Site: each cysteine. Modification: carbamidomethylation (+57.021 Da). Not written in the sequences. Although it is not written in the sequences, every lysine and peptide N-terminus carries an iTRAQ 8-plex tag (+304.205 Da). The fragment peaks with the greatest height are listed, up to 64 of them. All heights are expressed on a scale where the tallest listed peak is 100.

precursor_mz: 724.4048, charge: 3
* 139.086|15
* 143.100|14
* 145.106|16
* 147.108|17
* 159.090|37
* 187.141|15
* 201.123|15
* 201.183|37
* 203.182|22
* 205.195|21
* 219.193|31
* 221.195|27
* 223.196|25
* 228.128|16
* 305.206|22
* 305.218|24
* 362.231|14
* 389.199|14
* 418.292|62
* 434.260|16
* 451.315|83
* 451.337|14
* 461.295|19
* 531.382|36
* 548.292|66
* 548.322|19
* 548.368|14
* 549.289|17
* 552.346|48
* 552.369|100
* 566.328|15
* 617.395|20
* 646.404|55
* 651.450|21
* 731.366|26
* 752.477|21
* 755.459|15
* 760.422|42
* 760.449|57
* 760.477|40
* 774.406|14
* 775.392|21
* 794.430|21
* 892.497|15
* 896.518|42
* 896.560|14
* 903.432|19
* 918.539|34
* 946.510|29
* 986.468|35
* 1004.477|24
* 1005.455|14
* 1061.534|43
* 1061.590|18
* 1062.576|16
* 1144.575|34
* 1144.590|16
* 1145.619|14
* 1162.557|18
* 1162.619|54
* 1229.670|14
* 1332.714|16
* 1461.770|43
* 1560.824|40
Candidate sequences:
- LLDNWDTLGSTVTK (99%)
Precursor error: -7.8 ppm; Matched intensity: 33%; Backbone bonds with an ion: 10 of 13; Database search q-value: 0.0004; From protein: Apolipoprotein A-I (APOA1, A0ABI7YH13); Position in protein: 119-132; Species: Felis catus; Measured neutral mass: 2170.193 Da
Interpreted peaks:
y1 +K: 451.315
y2 +T: 552.369
y4 +TV: 752.477
y6 +GS: 896.518
b1 +L: 418.292
b2 +L: 531.382
b3 +D: 646.404
b4 +N: 760.449
b7 +WDT: 1162.619
b9 +LG: 1332.714
b7-H2O: 1144.590
internal-STVT: 389.199
imm(W): 159.090

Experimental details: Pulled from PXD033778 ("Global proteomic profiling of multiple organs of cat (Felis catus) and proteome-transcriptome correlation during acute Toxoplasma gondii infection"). The sample is from Felis catus. The digestion used trypsin. Instrument = TripleTOF 5600.